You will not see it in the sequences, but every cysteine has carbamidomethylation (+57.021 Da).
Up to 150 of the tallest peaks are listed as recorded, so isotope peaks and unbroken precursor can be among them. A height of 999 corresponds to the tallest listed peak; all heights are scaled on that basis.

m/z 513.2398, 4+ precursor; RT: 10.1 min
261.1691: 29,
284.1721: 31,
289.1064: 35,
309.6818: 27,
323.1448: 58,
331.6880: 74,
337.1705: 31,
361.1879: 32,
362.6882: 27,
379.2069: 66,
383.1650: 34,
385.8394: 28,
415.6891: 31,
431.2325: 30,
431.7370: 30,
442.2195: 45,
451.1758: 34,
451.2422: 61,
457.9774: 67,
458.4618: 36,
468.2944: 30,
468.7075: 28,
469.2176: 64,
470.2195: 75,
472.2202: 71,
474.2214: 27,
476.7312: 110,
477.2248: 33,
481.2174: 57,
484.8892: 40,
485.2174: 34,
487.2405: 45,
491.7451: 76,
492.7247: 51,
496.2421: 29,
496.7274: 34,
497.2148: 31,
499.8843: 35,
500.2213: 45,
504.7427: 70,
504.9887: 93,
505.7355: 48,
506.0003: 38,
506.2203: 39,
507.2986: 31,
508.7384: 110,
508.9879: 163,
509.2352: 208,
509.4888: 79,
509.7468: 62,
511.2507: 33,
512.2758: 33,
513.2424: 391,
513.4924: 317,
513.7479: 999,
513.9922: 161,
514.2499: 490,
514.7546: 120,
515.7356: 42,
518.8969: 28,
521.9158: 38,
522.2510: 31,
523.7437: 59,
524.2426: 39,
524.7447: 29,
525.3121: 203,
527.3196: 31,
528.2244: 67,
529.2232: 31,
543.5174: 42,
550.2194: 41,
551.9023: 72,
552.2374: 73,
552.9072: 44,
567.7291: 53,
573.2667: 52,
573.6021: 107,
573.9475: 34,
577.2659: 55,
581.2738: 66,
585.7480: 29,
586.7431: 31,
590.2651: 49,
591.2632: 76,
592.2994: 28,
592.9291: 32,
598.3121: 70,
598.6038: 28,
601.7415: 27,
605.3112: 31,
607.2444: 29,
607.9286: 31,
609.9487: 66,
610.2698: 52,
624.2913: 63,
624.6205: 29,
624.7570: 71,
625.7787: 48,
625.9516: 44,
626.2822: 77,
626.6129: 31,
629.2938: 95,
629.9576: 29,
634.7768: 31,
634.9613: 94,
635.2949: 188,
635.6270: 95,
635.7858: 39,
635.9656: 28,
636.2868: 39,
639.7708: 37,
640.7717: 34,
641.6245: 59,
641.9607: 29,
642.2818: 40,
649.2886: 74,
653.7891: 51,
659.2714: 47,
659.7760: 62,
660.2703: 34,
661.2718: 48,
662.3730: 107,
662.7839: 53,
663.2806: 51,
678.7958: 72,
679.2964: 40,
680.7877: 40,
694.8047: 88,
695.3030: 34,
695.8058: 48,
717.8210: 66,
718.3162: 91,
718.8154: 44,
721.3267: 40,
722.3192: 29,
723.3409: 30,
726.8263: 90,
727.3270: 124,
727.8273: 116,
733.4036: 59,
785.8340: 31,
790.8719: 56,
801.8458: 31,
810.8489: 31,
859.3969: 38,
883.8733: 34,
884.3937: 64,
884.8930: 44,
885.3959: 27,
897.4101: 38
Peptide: FGQHKPSSCCGAAHGALHK (very high)
Modifications: only the fixed ones
Precursor error: -5.9 ppm
Explained intensity: 43%
Bonds covered: 15 of 18
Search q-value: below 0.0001
Measured neutral mass: 2048.930 Da
Residues the ladder does not order: G2-Q3, P6-S7, G11-A12
Assignments:
- precursor^4, 513.24
- precursor^4 M+1, 513.49
- precursor-NH3^4 M+1, 509.24
- y(5), 525.31
- b(18)^3, 635.29
- precursor-NH3^4, 508.99
- y(14)^2 M+1, 727.33
- y(14)^2 M+2, 727.83
- precursor-H2O^4, 508.74
- y(16)^3 M+1, 573.60
- y(6), 662.37
- b(18)^3 M+1, 635.63
- y(18)^3, 634.96
- y(14)-NH3^2, 718.32
- y(14)^2, 726.83
- b(13)^2, 694.80
- precursor-NH3^4 M+2, 509.49
- y(12)-NH3^2, 626.28
- y(11)^2, 591.26
- b(4), 470.22
- y(6)^2, 331.69
- b(16)^3 M+1, 552.24
- b(16)^3, 551.90
- b(5), 598.31
- b(15)^3, 528.22
- int HGAL, 379.21
- b(5)-NH3, 581.27
- y(14)-H2O^2, 717.82
- b(12)^2 M+1, 659.78
- int GQHK, 451.24
- y(7), 733.40
- int GQH, 323.14
- y(15)^2, 790.87
- y(16)^3, 573.27
- b(13)^2 M+2, 695.81
- y(12)-H2O^2, 625.78
- b(12)^2, 659.27
- a(4), 442.22
- y(14)-NH3^2 M+1, 718.82
- y(14)^3, 484.89
- b(9)-H2O^2, 506.22
- y(16)^2, 859.40
- b(13)^2 M+1, 695.30
- y(10)^2, 511.25
- y(2), 284.17
- b(10)-NH3^2, 586.74
- y(12)^2, 634.78
- y(9)^2 M+1, 431.74
- y(4), 468.29
- y(9)^2, 431.23
- b(18)^3 M+2, 635.97

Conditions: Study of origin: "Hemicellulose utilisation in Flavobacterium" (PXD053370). The sample was prepared from Flavobacterium sp. F52. Experimental condition: strain: DSM2064 (UW101); material: whole cells; medium: minimal A medium with xyloglucan. Protein digestion was performed with trypsin. Acquisition instrument: Orbitrap Fusion.